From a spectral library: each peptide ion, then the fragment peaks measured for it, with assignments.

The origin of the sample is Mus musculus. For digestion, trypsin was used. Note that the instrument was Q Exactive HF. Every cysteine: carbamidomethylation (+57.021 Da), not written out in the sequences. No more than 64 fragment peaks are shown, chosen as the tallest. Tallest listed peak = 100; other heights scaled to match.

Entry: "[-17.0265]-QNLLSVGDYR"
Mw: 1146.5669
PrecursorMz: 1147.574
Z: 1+
mz_values: [101.072,101.173,110.072,112.087,120.081,122.326,129.102,136.076,148.062,155.081,158.092,169.133,173.128,174.247,175.119,178.053,183.113,197.128,201.124,206.092,210.026,228.135,251.101,311.171,321.156,338.182,339.164,424.254,452.250,521.270,539.286]
intensity_values: [1.8,1.3,1.9,1.9,9.7,1.5,1.8,13.5,1.6,1.8,8.8,2.3,1.6,1.5,18.6,12.9,3.1,2.2,3.6,6.6,8.5,2.1,2.5,12.0,9.2,100.0,24.4,8.0,10.1,9.4,3.1]
ann: ["Q immonium",null,null,"R-17 immonium",null,null,null,"Y immonium",null,null,null,null,"internal-LS-28",null,"y1",null,"internal-LS-18",null,"internal-LS",null,null,"internal-NL",null,"a3",null,"y2","b3","a4","b4","b5-18","b5"]
Confidence: 99%

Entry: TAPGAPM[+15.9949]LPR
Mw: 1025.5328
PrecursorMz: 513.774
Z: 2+
mz_values: [102.055,110.072,120.081,127.087,129.102,130.050,130.086,136.076,141.102,145.097,147.113,148.060,155.081,171.113,173.092,175.119,185.165,187.145,193.097,197.128,199.108,199.180,200.139,201.123,202.083,207.113,213.087,215.083,215.140,223.157,226.119,228.135,230.078,232.141,241.082,244.165,251.151,260.197,273.134,285.229,288.203,298.139,315.177,319.172,343.162,369.224,482.307,509.284,525.316,528.221,543.336,565.347,629.344,636.378,641.310,652.387,693.406,700.378,717.383,727.445,757.403,775.398,790.459,854.458]
intensity_values: [12.2,100.0,59.0,17.4,79.8,15.1,23.8,57.3,11.0,29.8,30.2,24.7,58.7,12.9,12.7,63.9,13.5,35.4,10.2,17.7,9.4,16.1,8.1,39.1,10.1,22.5,7.9,8.1,8.5,22.7,32.5,11.1,16.5,6.8,6.5,10.8,13.9,7.2,7.9,18.2,31.2,7.3,15.9,11.2,7.3,10.6,11.2,13.4,10.9,8.9,12.6,68.8,94.8,14.1,12.7,9.6,61.8,14.2,5.6,5.5,50.0,11.1,44.3,33.1]
ann: [null,null,null,null,null,null,null,null,null,"a2",null,null,"b2-18",null,"b2","y1",null,null,null,null,null,null,null,null,null,null,null,null,null,null,"internal-APG",null,null,null,null,null,null,null,null,null,null,null,"y5^2+",null,null,null,null,null,null,null,null,"y5-64","y5",null,null,null,"y7-64","y6",null,null,"y7",null,"y8-64","y8"]
Confidence: 99%